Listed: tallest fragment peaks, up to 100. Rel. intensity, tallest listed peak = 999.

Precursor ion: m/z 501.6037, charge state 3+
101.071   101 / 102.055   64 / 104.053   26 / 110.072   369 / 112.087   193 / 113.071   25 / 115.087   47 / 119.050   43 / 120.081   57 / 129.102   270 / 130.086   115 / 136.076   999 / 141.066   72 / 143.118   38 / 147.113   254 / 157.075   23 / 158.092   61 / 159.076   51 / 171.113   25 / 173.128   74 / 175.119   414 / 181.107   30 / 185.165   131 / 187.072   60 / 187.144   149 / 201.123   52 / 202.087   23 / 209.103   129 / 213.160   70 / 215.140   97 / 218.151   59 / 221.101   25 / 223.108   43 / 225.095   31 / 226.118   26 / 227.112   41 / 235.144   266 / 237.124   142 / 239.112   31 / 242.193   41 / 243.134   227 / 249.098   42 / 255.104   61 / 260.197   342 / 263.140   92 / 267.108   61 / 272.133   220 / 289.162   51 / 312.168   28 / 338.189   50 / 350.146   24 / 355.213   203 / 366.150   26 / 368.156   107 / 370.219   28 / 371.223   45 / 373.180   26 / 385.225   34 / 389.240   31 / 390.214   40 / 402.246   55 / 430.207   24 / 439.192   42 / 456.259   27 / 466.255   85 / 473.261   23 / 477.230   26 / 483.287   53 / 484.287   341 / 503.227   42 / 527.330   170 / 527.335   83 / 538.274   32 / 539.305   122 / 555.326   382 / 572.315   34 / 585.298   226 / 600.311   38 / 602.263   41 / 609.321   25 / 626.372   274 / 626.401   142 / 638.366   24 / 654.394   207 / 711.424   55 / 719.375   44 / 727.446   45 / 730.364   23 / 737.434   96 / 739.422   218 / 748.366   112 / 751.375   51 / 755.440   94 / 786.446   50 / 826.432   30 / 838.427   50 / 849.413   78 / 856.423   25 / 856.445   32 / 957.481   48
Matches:
1. VIRDAVTYTEHAK 99%
Modified residues: none
Precursor mass error: +0.3 ppm
Share of listed intensity explained: 48%
Measured neutral mass: 1501.789 Da
Specificity: one end was not made by the enzyme
Order not shown by the fragments: V1-I2, R3-D4, T9-E10
Labelled peaks:
m/z 102.055: E immonium
m/z 110.072: H immonium
m/z 112.087: R-NH3 immonium
m/z 129.102: y1-H2O
m/z 130.086: y1-NH3
m/z 136.076: Y immonium
m/z 147.113: y1
m/z 185.165: a2
m/z 201.123: y2-NH3
m/z 213.160: b2
m/z 218.151: y2
m/z 350.146: TEH-H2O internal
m/z 355.213: y3
m/z 368.156: TEH internal
m/z 439.192: TEHA internal
m/z 456.259: IRDA internal
m/z 484.287: b4
m/z 527.330: a5
m/z 555.326: b5
m/z 585.298: y5
m/z 626.401: a6
m/z 654.394: b6
m/z 727.446: a7
m/z 737.434: b7-H2O
m/z 748.366: y6
m/z 755.440: b7
m/z 849.413: y7

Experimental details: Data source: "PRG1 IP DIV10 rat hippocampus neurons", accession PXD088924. The specimen is from Rattus norvegicus. Experimental condition: material: primary hippocampal neurons, immunoprecipitate; time: 10 days in vitro. The digestion used trypsin. Instrument | Q Exactive HF-X. Note that fragments of known charge are reported as if singly charged.